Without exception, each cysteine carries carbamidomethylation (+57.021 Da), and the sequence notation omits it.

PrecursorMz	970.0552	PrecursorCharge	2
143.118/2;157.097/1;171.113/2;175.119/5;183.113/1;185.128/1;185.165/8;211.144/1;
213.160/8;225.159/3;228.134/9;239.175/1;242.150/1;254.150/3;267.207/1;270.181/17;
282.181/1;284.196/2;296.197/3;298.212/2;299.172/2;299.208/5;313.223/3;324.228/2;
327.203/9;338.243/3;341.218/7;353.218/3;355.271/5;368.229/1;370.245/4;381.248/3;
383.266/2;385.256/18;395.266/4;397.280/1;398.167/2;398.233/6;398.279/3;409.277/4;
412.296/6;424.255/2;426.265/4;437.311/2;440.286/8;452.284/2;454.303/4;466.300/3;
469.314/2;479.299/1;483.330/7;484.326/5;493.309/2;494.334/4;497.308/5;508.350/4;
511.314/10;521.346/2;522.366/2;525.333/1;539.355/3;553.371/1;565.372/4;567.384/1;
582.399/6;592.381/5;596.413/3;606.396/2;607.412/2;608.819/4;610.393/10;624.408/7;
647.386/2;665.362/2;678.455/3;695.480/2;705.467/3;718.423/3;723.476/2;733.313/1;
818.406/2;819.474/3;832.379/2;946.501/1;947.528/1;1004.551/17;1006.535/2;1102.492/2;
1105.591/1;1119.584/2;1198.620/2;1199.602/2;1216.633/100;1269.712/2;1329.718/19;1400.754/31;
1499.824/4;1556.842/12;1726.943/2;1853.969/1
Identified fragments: 175.119 -> y1, 385.256 -> y3, 484.326 -> y4, 647.386 -> y5, 718.423 -> y6, 819.474 -> y7, 947.528 -> y8, 1004.551 -> y9, 1119.584 -> y10, 1216.633 -> y11, 608.819 -> y11(2+), 1329.718 -> y12, 665.362 -> y12(2+), 1400.754 -> y13, 1499.824 -> y14, 1556.842 -> y15, 1726.943 -> y17, 213.160 -> b2, 270.181 -> b3, 383.266 -> b4, 440.286 -> b5, 539.355 -> b6, 610.393 -> b7, 723.476 -> b8, 368.229 -> y3-NH3, 1198.620 -> y11-H2O, 1199.602 -> y11-NH3, 521.346 -> b6-H2O, 592.381 -> b7-H2O, 705.467 -> b8-H2O, 185.165 -> a2, 355.271 -> a4, 582.399 -> a7, 695.480 -> a8, 143.118 -> internal GL-CO, 157.097 -> internal VG, 171.113 -> internal GL, 185.128 -> internal AL, 211.144 -> internal LP, 228.134 -> internal GLG, 282.181 -> internal ALP, 284.196 -> internal VAL, 327.203 -> internal VGLG, 341.218 -> internal LGVA, 381.248 -> internal VALP, 398.167 -> internal PDGQ
Suggested sequence: LVGLGVALPDGQTAYVPLR
P(correct): 99%
Modified residues: none; Chemical formula: C89H147N23O25; Calculated monoisotopic mass: 1938.0938 Da; Matched intensity: 70%; From protein: DNA polymerase I (polA, Q1D7R1); Organism: Myxococcus xanthus

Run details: The sample material stems from Myxococcus xanthus DK 1622. Sample details: strain: DK1622 derivative. Enzyme: trypsin. Measured on Q Exactive.